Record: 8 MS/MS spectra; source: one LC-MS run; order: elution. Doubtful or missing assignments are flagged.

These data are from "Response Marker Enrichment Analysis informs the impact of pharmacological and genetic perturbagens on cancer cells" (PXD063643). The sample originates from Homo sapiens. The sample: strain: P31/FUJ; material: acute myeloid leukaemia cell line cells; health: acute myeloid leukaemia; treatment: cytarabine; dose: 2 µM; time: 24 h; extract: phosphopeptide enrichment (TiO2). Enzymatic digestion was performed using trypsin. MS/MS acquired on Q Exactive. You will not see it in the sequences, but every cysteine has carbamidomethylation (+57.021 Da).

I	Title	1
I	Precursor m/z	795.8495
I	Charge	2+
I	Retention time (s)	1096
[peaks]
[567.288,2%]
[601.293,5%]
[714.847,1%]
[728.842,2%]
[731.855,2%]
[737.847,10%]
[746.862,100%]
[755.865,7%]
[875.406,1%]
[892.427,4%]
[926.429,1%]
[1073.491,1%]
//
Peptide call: SLREDQQS[Phospho]FTGSR
ID confidence: 85%
Other possibilities: nothing close
Formula: C61H100N21O27P; Matched intensity: 84%; Bond coverage: 2 of 12; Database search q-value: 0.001; From protein: Linker for activation of T-cells family member 2 (LAT2, Q9GZY6); Observed mass: 1589.684 Da; Stretches of unproven order: S1-D5, Q6-S8, F9-R13
Assignments: y5 = 567.288; b5 = 601.293; precursor-H3PO4(2+) = 746.862; y8-H3PO4 = 892.427; b8-H3PO4 = 926.429; b9-H3PO4 = 1073.491

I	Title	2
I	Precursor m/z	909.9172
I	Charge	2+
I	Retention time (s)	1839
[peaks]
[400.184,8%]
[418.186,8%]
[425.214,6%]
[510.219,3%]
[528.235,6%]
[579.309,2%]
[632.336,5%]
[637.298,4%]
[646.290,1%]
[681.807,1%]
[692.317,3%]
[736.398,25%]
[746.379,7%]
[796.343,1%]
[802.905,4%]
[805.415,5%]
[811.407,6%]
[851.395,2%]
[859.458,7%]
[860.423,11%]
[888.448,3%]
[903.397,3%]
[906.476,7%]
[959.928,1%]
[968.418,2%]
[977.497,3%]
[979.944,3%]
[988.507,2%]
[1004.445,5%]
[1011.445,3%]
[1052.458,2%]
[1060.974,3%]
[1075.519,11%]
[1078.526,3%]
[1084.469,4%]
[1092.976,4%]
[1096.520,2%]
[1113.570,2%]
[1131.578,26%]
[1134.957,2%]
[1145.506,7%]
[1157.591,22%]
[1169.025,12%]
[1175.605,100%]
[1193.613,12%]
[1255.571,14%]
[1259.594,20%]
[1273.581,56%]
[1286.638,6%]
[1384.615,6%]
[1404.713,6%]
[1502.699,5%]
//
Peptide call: TSQTQPTATS[Phospho]PLTSYR
ID confidence: 99%
Other possibilities: nothing close
Formula: C73H120N21O31P; Matched intensity: 56%; Bond coverage: 6 of 15; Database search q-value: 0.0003; From protein: RAS protein activator like-3 (RASAL3, Q86YV0); Observed mass: 1817.820 Da; Stretches of unproven order: T1-Q3, T4-Q5, P6-A8, P11-T13, S14-R16
Assignments: b4-H2O = 400.184; y3 = 425.214; b5-H2O = 528.235; y11(2+) = 637.298; y12-H2O(2+) = 692.317; y6 = 736.398; y7-H3PO4 = 805.415; y7 = 903.397; y8-H3PO4 = 906.476; y9-H3PO4 = 977.497; y8 = 1004.445; y11-H3PO4 = 1175.605; y11-H2O = 1255.571; y11 = 1273.581; y12-NH3 = 1384.615; y13-H3PO4 = 1404.713; y13 = 1502.699

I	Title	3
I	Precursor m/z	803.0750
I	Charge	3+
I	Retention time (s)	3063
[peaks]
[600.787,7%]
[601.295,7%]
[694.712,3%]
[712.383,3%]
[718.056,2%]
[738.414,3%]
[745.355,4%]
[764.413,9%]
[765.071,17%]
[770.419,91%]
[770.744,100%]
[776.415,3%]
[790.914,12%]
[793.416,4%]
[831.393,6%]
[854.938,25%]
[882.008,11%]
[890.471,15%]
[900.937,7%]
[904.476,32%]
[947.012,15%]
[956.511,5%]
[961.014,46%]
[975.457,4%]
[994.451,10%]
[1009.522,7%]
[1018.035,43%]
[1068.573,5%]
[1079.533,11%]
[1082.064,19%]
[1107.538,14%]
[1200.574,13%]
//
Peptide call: unidentified
Observed mass: 2406.203 Da

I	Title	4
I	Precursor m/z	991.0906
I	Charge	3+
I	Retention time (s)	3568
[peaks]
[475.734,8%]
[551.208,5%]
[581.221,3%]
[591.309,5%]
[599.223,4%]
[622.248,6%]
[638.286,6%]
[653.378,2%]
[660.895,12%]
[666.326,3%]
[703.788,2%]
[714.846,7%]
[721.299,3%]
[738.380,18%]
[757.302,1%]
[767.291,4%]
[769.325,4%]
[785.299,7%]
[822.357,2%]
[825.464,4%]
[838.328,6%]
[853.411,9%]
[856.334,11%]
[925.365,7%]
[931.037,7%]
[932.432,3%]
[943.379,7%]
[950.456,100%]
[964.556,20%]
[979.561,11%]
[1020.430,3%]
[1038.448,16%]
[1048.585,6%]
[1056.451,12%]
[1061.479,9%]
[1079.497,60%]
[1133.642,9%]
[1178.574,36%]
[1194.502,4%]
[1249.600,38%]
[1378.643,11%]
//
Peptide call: EHNSMWASLSS[Phospho]PDAEAVEPDFSSIER
ID confidence: 80%
Other possibilities: EHNSMWASLS[Phospho]SPDAEAVEPDFSSIER 15%
Positional isomers that this scan does not fully resolve.
From protein: Inverted formin-2 (INF2, Q27J81); Observed mass: 2970.250 Da
Assignments, assuming the first: y8(2+) = 475.734; b5-H2O = 581.221; y5 = 591.309; b5 = 599.223; y6 = 738.380; a6 = 757.302; b6-H2O = 767.291; b6 = 785.299; b7-H2O = 838.328; y7 = 853.411; b7 = 856.334; b8-H2O = 925.365; y8-H2O = 932.432; b8 = 943.379; y8 = 950.456; b9-H2O = 1038.448; b9 = 1056.451; y9-H2O = 1061.479; y9 = 1079.497; y10 = 1178.574; y11 = 1249.600; y12 = 1378.643

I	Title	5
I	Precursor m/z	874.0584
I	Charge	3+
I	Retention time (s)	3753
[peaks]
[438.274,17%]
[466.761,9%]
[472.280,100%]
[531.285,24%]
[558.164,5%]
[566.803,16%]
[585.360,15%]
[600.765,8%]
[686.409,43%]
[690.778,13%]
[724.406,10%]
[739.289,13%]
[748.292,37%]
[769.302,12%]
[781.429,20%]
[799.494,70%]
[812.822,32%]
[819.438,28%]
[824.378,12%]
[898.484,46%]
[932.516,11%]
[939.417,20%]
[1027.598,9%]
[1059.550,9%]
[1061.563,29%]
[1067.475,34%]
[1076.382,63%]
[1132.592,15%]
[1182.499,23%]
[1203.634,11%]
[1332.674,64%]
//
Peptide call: KTWMAQITTAIS[Phospho]CFTKS[Phospho]QETK
ID confidence: 15%
Other possibilities: KTWMAQITTAISCFT[Phospho]KS[Phospho]QETK 10%; KTWMAQITTAISCFTKS[Phospho]QET[Phospho]K 10%; KTWMAQITTAIS[Phospho]CFT[Phospho]KSQETK 10%
Positional isomers that this scan does not fully resolve.
Observed mass: 2619.153 Da
Assignments, assuming the first: b9(2+) = 531.285; b10(2+) = 566.803; b9 = 1061.563; b10 = 1132.592

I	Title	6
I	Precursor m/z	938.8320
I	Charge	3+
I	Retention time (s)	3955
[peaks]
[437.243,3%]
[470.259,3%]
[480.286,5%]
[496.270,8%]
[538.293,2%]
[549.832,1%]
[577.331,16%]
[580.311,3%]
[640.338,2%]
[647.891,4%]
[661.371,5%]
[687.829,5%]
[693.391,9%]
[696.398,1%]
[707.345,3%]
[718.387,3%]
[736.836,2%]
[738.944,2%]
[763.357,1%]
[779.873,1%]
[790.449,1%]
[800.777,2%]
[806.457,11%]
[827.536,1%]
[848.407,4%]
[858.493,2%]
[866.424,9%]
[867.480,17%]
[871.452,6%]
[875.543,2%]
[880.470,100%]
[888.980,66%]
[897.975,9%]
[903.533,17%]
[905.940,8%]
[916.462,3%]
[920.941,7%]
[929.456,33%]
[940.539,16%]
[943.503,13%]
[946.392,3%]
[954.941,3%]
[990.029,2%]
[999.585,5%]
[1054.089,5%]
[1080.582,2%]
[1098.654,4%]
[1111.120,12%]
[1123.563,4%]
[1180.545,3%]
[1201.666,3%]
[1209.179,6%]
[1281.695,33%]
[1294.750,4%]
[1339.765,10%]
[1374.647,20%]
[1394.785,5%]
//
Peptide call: EGLPVNNIFQQIS[Phospho]PVVGDKQPTILK
ID confidence: 90%
Other possibilities: nothing close
Formula: C124H205N32O40P; Matched intensity: 10%; Bond coverage: 4 of 24; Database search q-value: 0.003; From protein: Mediator of RNA polymerase II transcription subunit 16 (MED16, Q9Y2X0); Observed mass: 2813.474 Da; Stretches of unproven order: E1-S13, P14-V15, G17-D18, K19-K25
Assignments: y10(2+) = 549.832; y12(2+) = 647.891; y14-H3PO4(2+) = 738.944; y7 = 827.536; y17-H3PO4(2+) = 940.539; y9 = 999.585; y10 = 1098.654; y20-H3PO4(2+) = 1111.120; y22-H3PO4(2+) = 1209.179

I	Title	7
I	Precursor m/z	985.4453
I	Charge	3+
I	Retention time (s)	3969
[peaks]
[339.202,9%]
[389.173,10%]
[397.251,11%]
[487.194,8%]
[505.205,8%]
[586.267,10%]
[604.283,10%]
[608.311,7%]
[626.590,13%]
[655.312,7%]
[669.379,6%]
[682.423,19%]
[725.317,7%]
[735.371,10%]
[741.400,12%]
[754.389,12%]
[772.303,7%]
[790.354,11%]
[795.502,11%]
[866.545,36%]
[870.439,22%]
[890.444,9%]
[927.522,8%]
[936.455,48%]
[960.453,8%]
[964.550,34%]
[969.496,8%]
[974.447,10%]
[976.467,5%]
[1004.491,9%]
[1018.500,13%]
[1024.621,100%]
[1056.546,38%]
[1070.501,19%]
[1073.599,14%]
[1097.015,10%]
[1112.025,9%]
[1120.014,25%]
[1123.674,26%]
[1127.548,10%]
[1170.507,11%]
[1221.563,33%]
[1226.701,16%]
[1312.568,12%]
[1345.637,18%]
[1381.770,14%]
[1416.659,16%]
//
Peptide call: SQASMVINS[Phospho]DTDDEEEVSAALTLAHLK
ID confidence: 60%
Other possibilities: SQASMVINSDT[Phospho]DDEEEVSAALTLAHLK 30%
Positional isomers that this scan does not fully resolve.
From protein: Mediator of DNA damage checkpoint protein 1 (MDC1, Q14676); Observed mass: 2953.314 Da
Assignments, assuming the first: y3 = 397.251; b5-H2O = 487.194; b5 = 505.205; b6-H2O = 586.267; b6 = 604.283; y6 = 682.423; y7 = 795.502; y8 = 866.545; y10 = 1024.621; y20-H3PO4(2+) = 1070.501; y11 = 1123.674; y13 = 1381.770

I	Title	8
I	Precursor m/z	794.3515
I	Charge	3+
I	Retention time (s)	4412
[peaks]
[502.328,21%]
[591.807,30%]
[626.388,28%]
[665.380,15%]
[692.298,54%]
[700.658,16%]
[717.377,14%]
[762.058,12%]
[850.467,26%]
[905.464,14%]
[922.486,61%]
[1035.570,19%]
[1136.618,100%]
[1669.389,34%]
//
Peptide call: SMDSSDLS[Phospho]DGAVTLQEYLELK
ID confidence: 25%
Other possibilities: SMDS[Phospho]SDLSDGAVTLQEYLELK 25%; SMDSS[Phospho]DLSDGAVTLQEYLELK 20%; S[Phospho]MDSSDLSDGAVTLQEYLELK 15%
Positional isomers that this scan does not fully resolve.
From protein: ARF GTPase-activating protein GIT1 (GIT1, Q9Y2X7); Observed mass: 2380.033 Da
Assignments, assuming the first: y4 = 502.328; y5 = 665.380; y7-NH3 = 905.464; y7 = 922.486; y8 = 1035.570; y9 = 1136.618